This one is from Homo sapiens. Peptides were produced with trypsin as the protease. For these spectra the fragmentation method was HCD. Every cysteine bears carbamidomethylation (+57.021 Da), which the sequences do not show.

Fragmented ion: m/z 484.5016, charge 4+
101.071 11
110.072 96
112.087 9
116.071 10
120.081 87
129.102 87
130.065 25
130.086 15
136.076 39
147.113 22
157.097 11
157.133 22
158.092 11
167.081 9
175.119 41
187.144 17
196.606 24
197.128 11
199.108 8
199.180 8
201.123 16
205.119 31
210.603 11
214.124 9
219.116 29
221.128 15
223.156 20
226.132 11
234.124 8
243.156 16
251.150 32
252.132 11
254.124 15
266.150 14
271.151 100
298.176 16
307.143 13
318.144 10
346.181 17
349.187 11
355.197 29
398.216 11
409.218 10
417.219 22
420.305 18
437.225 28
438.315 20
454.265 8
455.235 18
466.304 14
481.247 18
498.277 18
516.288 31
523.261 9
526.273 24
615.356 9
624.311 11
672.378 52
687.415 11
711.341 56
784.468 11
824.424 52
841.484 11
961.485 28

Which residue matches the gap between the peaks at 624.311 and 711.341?
Here the gap is 87.030, a match for serine (S) with its residue mass of 87.032.

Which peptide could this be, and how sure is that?
RNPSASTFLHLSTNSFR
Reliability: 0.99

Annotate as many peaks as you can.
175.119 -> y(1) | 409.218 -> y(3) | 523.261 -> y(4) | 624.311 -> y(5) | 711.341 -> y(6) | 824.424 -> y(7) | 961.485 -> y(8) | 481.247 -> y(8)++ | 271.151 -> b(2) | 455.235 -> b(4) | 526.273 -> b(5) | 158.092 -> y(1)-NH3 | 254.124 -> b(2)-NH3 | 437.225 -> b(4)-H2O | 219.116 -> b(4)-H2O++ | 243.156 -> a(2) | 498.277 -> a(5) | 201.123 -> internal LS | 223.156 -> internal LH-CO | 251.150 -> internal LH | 398.216 -> internal FLH | 110.072 -> imm H | 112.087 -> imm R-NH3 | 120.081 -> imm F

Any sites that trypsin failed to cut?
1, namely after R1.

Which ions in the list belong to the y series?
y1, y3, y4, y5, y6, y7 and y8.

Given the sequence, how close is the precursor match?
The calculated m/z comes out at 484.5012, for an error of +0.7 ppm.